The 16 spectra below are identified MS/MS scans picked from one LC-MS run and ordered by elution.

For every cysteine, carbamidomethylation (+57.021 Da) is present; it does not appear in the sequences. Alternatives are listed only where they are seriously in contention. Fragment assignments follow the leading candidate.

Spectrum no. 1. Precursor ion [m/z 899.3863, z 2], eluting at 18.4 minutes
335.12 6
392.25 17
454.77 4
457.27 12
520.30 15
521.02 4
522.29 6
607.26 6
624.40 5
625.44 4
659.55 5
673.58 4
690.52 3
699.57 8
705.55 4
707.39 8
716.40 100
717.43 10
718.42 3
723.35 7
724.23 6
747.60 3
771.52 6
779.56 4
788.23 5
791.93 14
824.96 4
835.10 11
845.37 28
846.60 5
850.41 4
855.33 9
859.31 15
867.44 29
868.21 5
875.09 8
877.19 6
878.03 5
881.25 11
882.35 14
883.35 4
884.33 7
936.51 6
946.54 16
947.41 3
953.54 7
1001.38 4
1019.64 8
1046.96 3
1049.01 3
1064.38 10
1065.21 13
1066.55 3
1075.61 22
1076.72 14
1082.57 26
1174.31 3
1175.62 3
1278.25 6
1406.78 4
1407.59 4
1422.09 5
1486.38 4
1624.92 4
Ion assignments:
392.25	y3
520.30	y4
607.26	b5-NH3
624.40	b5
716.40	y6
717.43	y6 13C
723.35	b6
791.93	y13++
845.37	y7
936.51	b8-NH3
946.54	y8
947.41	y8 13C
953.54	b8
1064.38	b9-H2O
1075.61	y9
1076.72	y9 13C
1082.57	b9
1406.78	b12
1407.59	b12 13C
Peptide call: SQM(ox)NM(ox)VETEPVQGCR (almost certain, 99%)
Calculated mass: 1796.7492 Da; Mass error: +4.9 ppm; Bond coverage: 8 of 14; Taxon: Trypanosoma brucei; Observed mass: 1796.758 Da; Residues whose order the peaks leave open: S1-Q2, M3-M5, P10-V11, G13-R15

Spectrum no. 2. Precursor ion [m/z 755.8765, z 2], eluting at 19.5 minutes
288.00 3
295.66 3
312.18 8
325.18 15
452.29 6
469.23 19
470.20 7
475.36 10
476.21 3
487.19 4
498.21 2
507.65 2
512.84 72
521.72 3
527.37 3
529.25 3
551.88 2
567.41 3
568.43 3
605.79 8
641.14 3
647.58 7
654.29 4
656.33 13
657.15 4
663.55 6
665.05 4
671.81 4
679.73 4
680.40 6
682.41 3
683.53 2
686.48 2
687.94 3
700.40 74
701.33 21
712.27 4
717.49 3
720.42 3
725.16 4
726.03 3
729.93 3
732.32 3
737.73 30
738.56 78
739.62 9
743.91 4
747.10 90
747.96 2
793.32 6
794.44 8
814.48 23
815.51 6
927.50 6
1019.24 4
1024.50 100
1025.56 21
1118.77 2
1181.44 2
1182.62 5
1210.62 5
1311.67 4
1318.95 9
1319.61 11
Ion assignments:
312.18	y2
469.23	b5-H2O
475.36	y3
476.21	y3 13C
487.19	b5
512.84	y8++
605.79	y10++
656.33	y11++
680.40	b7-NH3
682.41	y5-H2O
700.40	y5
701.33	y5 13C
747.10	parent-H2O++
793.32	b8-H2O
794.44	b8-NH3
814.48	y6
815.51	y6 13C
927.50	y7
1024.50	y8
1025.56	y8 13C
1182.62	b11-NH3
1210.62	y10
1311.67	y11
1319.61	b12-NH3
Peptide call: QATGEPLNPQYHR (almost certain, 99%)
Calculated mass: 1509.7324 Da; Mass error: +4.0 ppm; Bond coverage: 8 of 12; Taxon: Trypanosoma brucei; Observed mass: 1509.738 Da; Residues whose order the peaks leave open: Q1-A2, G4-E5, P9-Q10, H12-R13

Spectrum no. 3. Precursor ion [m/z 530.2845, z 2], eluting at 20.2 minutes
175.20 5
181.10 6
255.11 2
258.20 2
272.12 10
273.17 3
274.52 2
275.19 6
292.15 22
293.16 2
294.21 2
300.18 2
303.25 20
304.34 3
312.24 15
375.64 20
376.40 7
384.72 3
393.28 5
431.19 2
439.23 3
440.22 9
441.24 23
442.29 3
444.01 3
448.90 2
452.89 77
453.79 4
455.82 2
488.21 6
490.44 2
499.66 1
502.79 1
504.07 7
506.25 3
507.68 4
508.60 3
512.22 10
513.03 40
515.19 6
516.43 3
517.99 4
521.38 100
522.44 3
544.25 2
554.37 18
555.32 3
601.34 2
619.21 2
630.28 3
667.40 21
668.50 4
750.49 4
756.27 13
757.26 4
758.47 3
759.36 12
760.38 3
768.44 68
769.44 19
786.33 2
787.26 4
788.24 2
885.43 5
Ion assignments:
175.20	y1
275.19	b2-NH3
292.15	b2
312.24	y2
384.72	y6++
393.28	b3
441.24	y3
442.29	y3 13C
488.21	b4-H2O
506.25	b4
521.38	parent-H2O++
554.37	y4
555.32	y4 13C
601.34	b5-H2O
667.40	y5
668.50	y5 13C
750.49	y6-H2O
768.44	y6
769.44	y6 13C
885.43	b7
Peptide call: YQTLIEHR (almost certain, 99%)
Calculated mass: 1058.5509 Da; Mass error: +3.4 ppm; Bond coverage: 6 of 7; Taxon: Trypanosoma brucei; Observed mass: 1058.554 Da; Residues whose order the peaks leave open: Y1-Q2

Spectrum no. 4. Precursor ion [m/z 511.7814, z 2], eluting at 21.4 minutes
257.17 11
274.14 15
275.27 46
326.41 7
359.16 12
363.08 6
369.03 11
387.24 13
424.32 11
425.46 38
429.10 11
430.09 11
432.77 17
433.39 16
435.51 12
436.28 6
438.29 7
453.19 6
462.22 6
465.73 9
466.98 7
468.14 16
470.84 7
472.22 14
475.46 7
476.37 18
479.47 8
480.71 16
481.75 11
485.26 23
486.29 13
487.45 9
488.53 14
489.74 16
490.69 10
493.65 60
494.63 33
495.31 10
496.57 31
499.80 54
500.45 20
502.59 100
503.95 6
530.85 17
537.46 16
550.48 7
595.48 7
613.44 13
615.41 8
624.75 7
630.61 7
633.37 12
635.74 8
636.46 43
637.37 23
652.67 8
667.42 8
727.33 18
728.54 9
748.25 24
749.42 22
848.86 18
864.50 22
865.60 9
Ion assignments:
274.14	b3
275.27	y2
387.24	b4
432.77	y7++
502.59	parent-H2O++
537.46	y4
615.41	b6-H2O
633.37	b6
636.46	y5
637.37	y5 13C
864.50	y7
865.60	y7 13C
Peptide call: SADIVFDKK (almost certain, 99%)
Calculated mass: 1021.5444 Da; Mass error: +3.7 ppm; Bond coverage: 6 of 8; Taxon: Trypanosoma brucei; Observed mass: 1021.548 Da; Residues whose order the peaks leave open: S1-A2

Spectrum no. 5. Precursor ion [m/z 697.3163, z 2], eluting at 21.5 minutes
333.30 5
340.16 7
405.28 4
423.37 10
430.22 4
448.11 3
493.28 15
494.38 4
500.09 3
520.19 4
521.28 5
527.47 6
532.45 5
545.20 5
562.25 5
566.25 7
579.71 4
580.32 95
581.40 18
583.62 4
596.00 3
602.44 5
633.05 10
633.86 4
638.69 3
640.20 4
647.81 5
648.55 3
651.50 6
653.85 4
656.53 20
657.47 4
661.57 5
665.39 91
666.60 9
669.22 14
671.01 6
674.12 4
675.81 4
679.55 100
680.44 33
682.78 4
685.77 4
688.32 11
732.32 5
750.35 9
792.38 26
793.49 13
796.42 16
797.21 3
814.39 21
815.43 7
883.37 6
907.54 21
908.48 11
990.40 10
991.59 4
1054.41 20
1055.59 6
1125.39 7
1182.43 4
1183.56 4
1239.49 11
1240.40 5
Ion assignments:
333.30	y3
340.16	b5
493.28	y4
494.38	y4 13C
562.25	y5-H2O
580.32	y5
581.40	y5 13C
669.22	y13++
679.55	y6
680.44	y6 13C
688.32	parent-H2O++
792.38	y7
793.49	y7 13C
796.42	b9-H2O
814.39	b9
815.43	b9 13C
883.37	b10-H2O
907.54	y8
908.48	y8 13C
1054.41	y9
1055.59	y9 13C
1125.39	y10
1182.43	y11
1183.56	y11 13C
1239.49	y12
1240.40	y12 13C
Peptide call: GPGGAM(ox)DLVSCGTR (almost certain, 99%)
Calculated mass: 1392.6126 Da; Mass error: +3.9 ppm; Bond coverage: 11 of 13; Taxon: Trypanosoma brucei; Observed mass: 1392.618 Da; Residues whose order the peaks leave open: G12-R14

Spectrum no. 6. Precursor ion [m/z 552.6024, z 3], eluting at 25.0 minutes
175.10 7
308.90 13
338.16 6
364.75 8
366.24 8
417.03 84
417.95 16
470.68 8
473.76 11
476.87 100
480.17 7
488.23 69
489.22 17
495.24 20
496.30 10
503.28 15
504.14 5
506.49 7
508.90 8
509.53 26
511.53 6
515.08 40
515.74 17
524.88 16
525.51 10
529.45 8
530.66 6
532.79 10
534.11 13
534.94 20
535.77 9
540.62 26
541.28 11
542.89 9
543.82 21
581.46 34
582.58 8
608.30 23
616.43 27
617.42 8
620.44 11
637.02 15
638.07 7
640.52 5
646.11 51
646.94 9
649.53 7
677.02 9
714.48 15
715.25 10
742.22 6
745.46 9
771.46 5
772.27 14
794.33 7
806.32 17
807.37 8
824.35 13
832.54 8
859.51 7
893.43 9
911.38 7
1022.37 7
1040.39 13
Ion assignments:
175.10	y1
308.90	y5++
338.16	a3
366.24	b3
417.03	y7++
476.87	y12+++
488.23	y4
489.22	y4 13C
495.24	b4
515.08	y13+++
515.74	y9-H2O++
524.88	y9++
581.46	y10++
608.30	b5
616.43	y5
617.42	y5 13C
620.44	b11++
637.02	y11-H2O++
646.11	y11++
677.02	b12++
714.48	y12++
745.46	y6
772.27	y13++
806.32	b7-H2O
807.37	b7-H2O 13C
824.35	b7
832.54	y7
911.38	b8
1022.37	b9-H2O
1040.39	b9
Peptide call: (ac)-ADHELSESEKAIER (almost certain, 99%)
Calculated mass: 1654.7798 Da; Mass error: +3.3 ppm; Bond coverage: 12 of 13; Taxon: Trypanosoma brucei; Observed mass: 1654.785 Da; Residues whose order the peaks leave open: S6-E7

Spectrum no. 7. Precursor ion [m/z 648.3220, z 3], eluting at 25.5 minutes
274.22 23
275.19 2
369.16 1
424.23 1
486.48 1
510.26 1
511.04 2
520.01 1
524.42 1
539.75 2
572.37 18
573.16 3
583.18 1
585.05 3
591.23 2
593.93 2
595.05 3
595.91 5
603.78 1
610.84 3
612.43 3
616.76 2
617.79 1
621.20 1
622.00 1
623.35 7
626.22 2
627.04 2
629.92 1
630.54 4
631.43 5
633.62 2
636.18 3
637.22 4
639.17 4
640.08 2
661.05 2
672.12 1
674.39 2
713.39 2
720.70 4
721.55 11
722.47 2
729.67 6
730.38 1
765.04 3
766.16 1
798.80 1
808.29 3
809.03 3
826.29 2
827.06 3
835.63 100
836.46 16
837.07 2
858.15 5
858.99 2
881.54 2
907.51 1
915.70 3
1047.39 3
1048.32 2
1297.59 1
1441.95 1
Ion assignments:
274.22	y2
572.37	y15+++
610.84	y16+++
612.43	y10++
623.35	b6
661.05	y11++
713.39	b13++
729.67	y12++
765.04	y13++
808.29	y14++
835.63	b15++
858.15	y15++
915.70	y16++
1297.59	b12
Peptide call: LDVSAHPFCGNVKEDVR (almost certain, 99%)
Calculated mass: 1941.9367 Da; Mass error: +3.8 ppm; Bond coverage: 10 of 16; Taxon: Trypanosoma brucei; Observed mass: 1941.944 Da; Residues whose order the peaks leave open: F8-V12, E14-D15, V16-R17

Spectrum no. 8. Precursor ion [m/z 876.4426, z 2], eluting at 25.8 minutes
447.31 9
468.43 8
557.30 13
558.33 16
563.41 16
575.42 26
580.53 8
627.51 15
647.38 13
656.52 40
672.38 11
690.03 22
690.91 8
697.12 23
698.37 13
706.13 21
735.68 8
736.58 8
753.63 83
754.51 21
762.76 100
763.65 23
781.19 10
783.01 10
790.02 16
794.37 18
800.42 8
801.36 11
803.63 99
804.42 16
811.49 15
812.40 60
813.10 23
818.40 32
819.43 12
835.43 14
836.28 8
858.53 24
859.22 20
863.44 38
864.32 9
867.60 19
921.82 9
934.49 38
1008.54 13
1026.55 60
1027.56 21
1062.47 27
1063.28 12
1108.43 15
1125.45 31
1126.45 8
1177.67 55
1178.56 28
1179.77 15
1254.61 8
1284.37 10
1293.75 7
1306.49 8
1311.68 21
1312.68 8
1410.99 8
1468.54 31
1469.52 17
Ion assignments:
447.31	y3
557.30	y4-H2O
558.33	y4-NH3
563.41	y9++
575.42	y4
627.51	b6
656.52	y11++
672.38	y5-H2O
706.13	y12++
762.76	y13++
800.42	y6-H2O
801.36	y6-NH3
803.63	b14++
818.40	y6
819.43	y6 13C
863.44	b8
864.32	b8 13C
867.60	parent-H2O++
934.49	b9
1008.54	y8-H2O
1026.55	y8
1027.56	y8 13C
1062.47	b10
1063.28	b10 13C
1108.43	y9-NH3
1125.45	y9
1126.45	y9 13C
1177.67	b11
1178.56	b11 13C
1254.61	y10
1293.75	y11-H2O
1311.68	y11
1312.68	y11 13C
1468.54	b13
1469.52	b13 13C
Peptide call: IDLVGEVHAQDQYHK (almost certain, 99%)
Calculated mass: 1750.8638 Da; Mass error: +3.9 ppm; Bond coverage: 13 of 14; Taxon: Trypanosoma brucei; Observed mass: 1750.871 Da; Residues whose order the peaks leave open: I1-D2

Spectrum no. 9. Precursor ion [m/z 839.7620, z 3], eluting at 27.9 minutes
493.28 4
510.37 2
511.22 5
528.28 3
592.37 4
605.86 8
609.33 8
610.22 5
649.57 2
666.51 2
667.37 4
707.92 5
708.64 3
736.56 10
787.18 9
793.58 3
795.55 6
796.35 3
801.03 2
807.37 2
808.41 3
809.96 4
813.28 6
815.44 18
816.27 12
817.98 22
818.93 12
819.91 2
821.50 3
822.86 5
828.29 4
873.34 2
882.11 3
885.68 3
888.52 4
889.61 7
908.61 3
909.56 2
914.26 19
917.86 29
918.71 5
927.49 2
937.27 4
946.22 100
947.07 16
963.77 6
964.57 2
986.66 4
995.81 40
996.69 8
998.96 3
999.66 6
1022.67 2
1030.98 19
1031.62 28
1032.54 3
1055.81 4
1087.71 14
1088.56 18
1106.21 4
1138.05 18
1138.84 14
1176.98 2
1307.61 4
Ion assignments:
511.22	b6-NH3
528.28	b6
605.86	y10++
609.33	b7-H2O
667.37	b8-NH3
707.92	y12++
736.56	y13++
787.18	y14++
815.44	y15++
917.86	y17++
927.49	b11-H2O
946.22	y18++
995.81	y19++
1030.98	y20++
1087.71	y21++
1138.05	y22++
1307.61	b15
Peptide call: NGATLAVGGFGTGGM(ox)PHAIM(ox)QEIKK (almost certain, 98%)
Calculated mass: 2516.2516 Da; Mass error: +5.0 ppm; Bond coverage: 11 of 24; Taxon: Trypanosoma brucei; Observed mass: 2516.264 Da; Residues whose order the peaks leave open: N1-A3, G9-F10, G14-M15, P16-K25

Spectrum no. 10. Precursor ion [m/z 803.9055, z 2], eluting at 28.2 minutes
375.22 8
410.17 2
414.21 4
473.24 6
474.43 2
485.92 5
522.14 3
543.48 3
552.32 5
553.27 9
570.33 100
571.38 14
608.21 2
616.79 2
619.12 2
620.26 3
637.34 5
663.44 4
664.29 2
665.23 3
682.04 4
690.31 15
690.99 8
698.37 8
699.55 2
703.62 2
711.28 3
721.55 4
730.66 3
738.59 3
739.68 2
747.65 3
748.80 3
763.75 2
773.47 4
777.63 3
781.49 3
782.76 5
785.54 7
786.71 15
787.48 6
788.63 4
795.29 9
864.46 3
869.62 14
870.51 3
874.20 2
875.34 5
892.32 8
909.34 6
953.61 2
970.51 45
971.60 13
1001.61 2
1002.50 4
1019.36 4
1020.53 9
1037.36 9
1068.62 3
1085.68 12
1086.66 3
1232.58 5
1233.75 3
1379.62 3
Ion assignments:
375.22	b3
473.24	y4
474.43	y4 13C
522.14	b4
552.32	y5-H2O
553.27	y5-NH3
570.33	y5
571.38	y5 13C
620.26	b5-NH3
637.34	b5
690.31	y12++
698.37	y6
699.55	y6 13C
869.62	y8
870.51	y8 13C
892.32	b8-NH3
909.34	b8
970.51	y9
971.60	y9 13C
1020.53	b9-NH3
1037.36	b9
1085.68	y10
1086.66	y10 13C
1232.58	y11
1233.75	y11 13C
1379.62	y12
Peptide call: LNFFDTGNKPPSNR (almost certain, 99%)
Calculated mass: 1605.7900 Da; Mass error: +4.0 ppm; Bond coverage: 8 of 13; Taxon: Trypanosoma brucei; Observed mass: 1605.796 Da; Residues whose order the peaks leave open: L1-N2, G7-N8, P11-R14

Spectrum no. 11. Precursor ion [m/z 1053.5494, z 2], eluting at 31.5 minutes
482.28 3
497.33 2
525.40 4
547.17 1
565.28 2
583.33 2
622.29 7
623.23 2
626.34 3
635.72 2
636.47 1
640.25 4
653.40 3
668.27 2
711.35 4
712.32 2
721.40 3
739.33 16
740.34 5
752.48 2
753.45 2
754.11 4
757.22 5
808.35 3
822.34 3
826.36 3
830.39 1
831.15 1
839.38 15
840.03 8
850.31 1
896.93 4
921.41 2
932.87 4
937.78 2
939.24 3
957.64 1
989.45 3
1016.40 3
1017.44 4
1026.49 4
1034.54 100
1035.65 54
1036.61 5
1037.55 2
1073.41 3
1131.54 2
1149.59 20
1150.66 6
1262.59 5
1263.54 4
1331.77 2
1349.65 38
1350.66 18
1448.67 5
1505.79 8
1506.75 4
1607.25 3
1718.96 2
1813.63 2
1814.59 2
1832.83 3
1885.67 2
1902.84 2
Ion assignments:
482.28	b5-H2O
525.40	y5
583.33	b6-H2O
640.25	b7-H2O
653.40	y6
739.33	b8-H2O
752.48	y7
753.45	y15++
757.22	b8
826.36	b9-H2O
839.38	y17++
896.93	y18++
1017.44	y10-NH3
1034.54	y10
1035.65	y10 13C
1131.54	y11-H2O
1149.59	y11
1150.66	y11 13C
1262.59	y12
1263.54	y12 13C
1349.65	y13
1350.66	y13 13C
1448.67	y14
1505.79	y15
1506.75	y15 13C
1902.84	b19
Peptide call: ELADATGVSLDPNAVQHLAGK (almost certain, 99%)
Calculated mass: 2105.0753 Da; Mass error: +4.2 ppm; Bond coverage: 12 of 20; Taxon: Trypanosoma brucei; Observed mass: 2105.084 Da; Residues whose order the peaks leave open: E1-A3, A5-T6, P12-A14, H17-A19, G20-K21

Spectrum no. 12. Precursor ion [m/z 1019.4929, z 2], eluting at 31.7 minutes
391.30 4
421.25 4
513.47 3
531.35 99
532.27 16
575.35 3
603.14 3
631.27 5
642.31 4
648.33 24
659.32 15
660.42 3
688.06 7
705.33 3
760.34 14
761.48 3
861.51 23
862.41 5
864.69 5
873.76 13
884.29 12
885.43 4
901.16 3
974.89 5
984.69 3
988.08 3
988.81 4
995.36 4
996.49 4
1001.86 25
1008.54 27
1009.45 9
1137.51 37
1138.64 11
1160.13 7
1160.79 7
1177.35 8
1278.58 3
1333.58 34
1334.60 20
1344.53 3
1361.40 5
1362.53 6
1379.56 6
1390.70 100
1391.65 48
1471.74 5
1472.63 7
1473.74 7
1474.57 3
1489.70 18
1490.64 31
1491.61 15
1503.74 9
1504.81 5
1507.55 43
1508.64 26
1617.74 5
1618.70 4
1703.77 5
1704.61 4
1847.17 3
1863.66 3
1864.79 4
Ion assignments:
421.25	b3
531.35	y4
532.27	y4 13C
631.27	b5-NH3
642.31	y5-NH3
648.33	b5
659.32	y5
660.42	y5 13C
705.33	b6
760.34	y6
761.48	y6 13C
861.51	y7
862.41	y7 13C
873.76	y15++
884.29	b8-NH3
885.43	b8-NH3 13C
1008.54	y8
1009.45	y8 13C
1137.51	y9
1138.64	y9 13C
1177.35	b10
1278.58	b11
1333.58	y11
1334.60	y11 13C
1362.53	b12-NH3
1379.56	b12
1390.70	y12
1391.65	y12 13C
1489.70	b13-H2O
1490.64	b13-NH3
1491.61	b13-NH3 13C
1503.74	y13
1504.81	y13 13C
1507.55	b13
1508.64	b13 13C
1617.74	y14
1618.70	y14 13C
1703.77	b15
1704.61	b15 13C
1863.66	b16
1864.79	b16 13C
Peptide call: YEQNLGPVEFTTQPVCR (almost certain, 99%)
Calculated mass: 2036.9626 Da; Mass error: +4.3 ppm; Bond coverage: 13 of 16; Taxon: Trypanosoma brucei; Observed mass: 2036.971 Da; Residues whose order the peaks leave open: Y1-E2, P7-V8, P14-V15

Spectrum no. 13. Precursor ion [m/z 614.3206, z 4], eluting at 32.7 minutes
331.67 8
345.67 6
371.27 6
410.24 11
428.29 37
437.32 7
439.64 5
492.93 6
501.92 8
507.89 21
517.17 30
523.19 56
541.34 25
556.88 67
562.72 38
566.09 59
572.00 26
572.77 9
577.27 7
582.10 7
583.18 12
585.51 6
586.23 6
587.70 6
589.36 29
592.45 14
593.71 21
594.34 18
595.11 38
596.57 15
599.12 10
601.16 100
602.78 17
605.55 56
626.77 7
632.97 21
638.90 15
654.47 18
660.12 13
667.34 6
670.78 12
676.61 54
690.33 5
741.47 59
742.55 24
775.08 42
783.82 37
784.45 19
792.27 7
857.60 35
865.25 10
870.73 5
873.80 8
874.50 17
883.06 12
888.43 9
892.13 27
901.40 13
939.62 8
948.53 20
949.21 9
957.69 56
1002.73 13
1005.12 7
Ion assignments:
345.67	b5++
410.24	y4-H2O
428.29	y4
523.19	b12+++
541.34	y5
556.88	y14+++
601.16	b14+++
638.90	b15+++
654.47	y6
660.12	b10++
676.61	b16+++
690.33	b5
741.47	y7
742.55	y7 13C
783.82	b12++
857.60	b13++
883.06	y15++
888.43	y8
892.13	b14-H2O++
901.40	b14++
948.53	b15-H2O++
957.69	b15++
1005.12	b16-H2O++
Peptide call: LREQYPDRIM(ox)M(ox)TFSIIPSPK (almost certain, 99%)
Calculated mass: 2453.2447 Da; Mass error: +3.5 ppm; Bond coverage: 8 of 19; Taxon: Trypanosoma brucei; Observed mass: 2453.253 Da; Residues whose order the peaks leave open: L1-Y5, D7-M10, M11-T12, P17-K20

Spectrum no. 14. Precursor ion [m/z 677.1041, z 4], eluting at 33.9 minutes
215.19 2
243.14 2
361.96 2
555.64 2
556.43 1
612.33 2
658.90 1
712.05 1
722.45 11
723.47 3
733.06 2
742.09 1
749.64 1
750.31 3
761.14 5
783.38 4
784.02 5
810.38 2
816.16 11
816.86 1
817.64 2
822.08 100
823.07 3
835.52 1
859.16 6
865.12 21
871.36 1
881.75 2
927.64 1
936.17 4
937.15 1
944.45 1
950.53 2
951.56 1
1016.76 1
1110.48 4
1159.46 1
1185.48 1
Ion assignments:
215.19	a2
243.14	b2
612.33	y10++
722.45	y6
723.47	y6 13C
761.14	y13++
816.16	b22+++ or y22-H2O+++
822.08	y22+++
865.12	y23+++
936.17	b17++
950.53	y8
951.56	y8 13C
1110.48	y9
Peptide call: IEDTNTGNVKIPEAICDIPEHVIK (almost certain, 99%)
Calculated mass: 2704.3742 Da; Mass error: +4.8 ppm; Bond coverage: 8 of 23; Taxon: Trypanosoma brucei; Observed mass: 2704.387 Da; Residues whose order the peaks leave open: D3-I11, P12-A14, P19-K24

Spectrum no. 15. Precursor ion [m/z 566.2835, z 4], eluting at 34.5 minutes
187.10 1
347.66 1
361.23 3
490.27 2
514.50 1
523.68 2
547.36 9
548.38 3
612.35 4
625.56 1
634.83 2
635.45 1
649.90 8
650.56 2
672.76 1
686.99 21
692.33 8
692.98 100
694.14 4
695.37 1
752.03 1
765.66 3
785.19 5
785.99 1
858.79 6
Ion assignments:
187.10	b2
361.23	y3
490.27	y4
523.68	b13+++
547.36	y5
548.38	y5 13C
649.90	y16+++
686.99	y17-H2O+++ or y17-NH3+++
692.98	y17+++
785.19	b13++
858.79	b14++
Peptide call: SVELLQEHEKDFLFGEADR (highly likely, 90%)
Calculated mass: 2261.0964 Da; Mass error: +3.7 ppm; Bond coverage: 6 of 18; Taxon: Trypanosoma brucei; Observed mass: 2261.105 Da; Residues whose order the peaks leave open: S1-V2, L4-L13, A17-R19

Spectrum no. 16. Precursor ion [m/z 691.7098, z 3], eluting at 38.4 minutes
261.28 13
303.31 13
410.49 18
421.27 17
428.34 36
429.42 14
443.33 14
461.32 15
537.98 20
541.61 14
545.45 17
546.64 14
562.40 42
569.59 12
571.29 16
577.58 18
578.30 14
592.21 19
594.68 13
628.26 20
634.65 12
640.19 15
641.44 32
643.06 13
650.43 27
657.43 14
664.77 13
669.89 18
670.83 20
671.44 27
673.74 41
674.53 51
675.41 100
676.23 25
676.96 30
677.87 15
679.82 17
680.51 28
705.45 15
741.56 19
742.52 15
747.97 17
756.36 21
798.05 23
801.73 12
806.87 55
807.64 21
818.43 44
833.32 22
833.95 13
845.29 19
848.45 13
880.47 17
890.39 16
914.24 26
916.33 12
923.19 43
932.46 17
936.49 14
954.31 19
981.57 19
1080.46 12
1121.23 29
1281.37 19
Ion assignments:
261.28	y2
443.33	y4-H2O
461.32	y4
562.40	y5
571.29	b10++
592.21	b6
628.26	y11++
641.44	b12-H2O++
650.43	b12++
657.43	y6-H2O
675.41	y6
676.23	y6 13C
705.45	b7
741.56	y13++
756.36	b14++ or y7-H2O
798.05	y14++ or b15-H2O++
806.87	b15++
818.43	b8
923.19	y17-H2O++
932.46	y9
981.57	b9
Peptide call: LPPNGLLLYCGTVLTAENK (almost certain, 99%)
Calculated mass: 2072.0976 Da; Mass error: +4.8 ppm; Bond coverage: 10 of 18; Taxon: Trypanosoma brucei; Observed mass: 2072.108 Da; Residues whose order the peaks leave open: L1-L6, G11-T12, A16-E17, N18-K19

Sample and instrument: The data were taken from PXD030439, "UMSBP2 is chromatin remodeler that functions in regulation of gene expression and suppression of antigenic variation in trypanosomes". Source species: Trypanosoma brucei. The enzyme used for digestion was trypsin. Recorded with CID fragmentation (instrument: LTQ Orbitrap). Low-resolution MS/MS; allow 0.5 m/z on fragment masses.